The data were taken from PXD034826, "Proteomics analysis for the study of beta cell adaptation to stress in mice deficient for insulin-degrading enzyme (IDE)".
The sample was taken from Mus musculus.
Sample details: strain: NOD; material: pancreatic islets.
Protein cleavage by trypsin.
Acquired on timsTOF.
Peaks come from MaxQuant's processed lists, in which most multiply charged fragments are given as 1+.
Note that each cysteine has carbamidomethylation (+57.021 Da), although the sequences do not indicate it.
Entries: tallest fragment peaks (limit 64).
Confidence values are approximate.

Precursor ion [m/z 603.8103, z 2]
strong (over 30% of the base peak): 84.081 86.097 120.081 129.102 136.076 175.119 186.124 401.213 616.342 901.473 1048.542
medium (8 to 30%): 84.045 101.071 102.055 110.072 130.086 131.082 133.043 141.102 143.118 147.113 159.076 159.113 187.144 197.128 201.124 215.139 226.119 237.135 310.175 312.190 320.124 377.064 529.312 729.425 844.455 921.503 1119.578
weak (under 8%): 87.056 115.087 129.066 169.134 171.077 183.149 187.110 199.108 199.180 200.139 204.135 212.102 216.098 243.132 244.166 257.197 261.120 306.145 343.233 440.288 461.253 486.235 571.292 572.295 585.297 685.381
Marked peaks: 175.119 y1; 401.213 y3; 529.312 y4; 616.342 y5; 729.425 y6; 844.455 y7; 901.473 y8; 1048.542 y9; 1119.578 y10; 159.076 b2; 306.145 b3; 131.082 a2; 201.124 int(LS); 320.124 int(FGD); 84.045 imm E-18; 84.081 imm K-17; 86.097 imm L/I; 102.055 imm E; 120.081 imm F
Peptide: SAFGDLSKPER, 99%
Molecular formula: C52H83N15O18; Calculated monoisotopic mass: 1205.6041 Da; Precursor error: +1.7 ppm; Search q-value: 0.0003; Precursor neutral mass: 1205.606 Da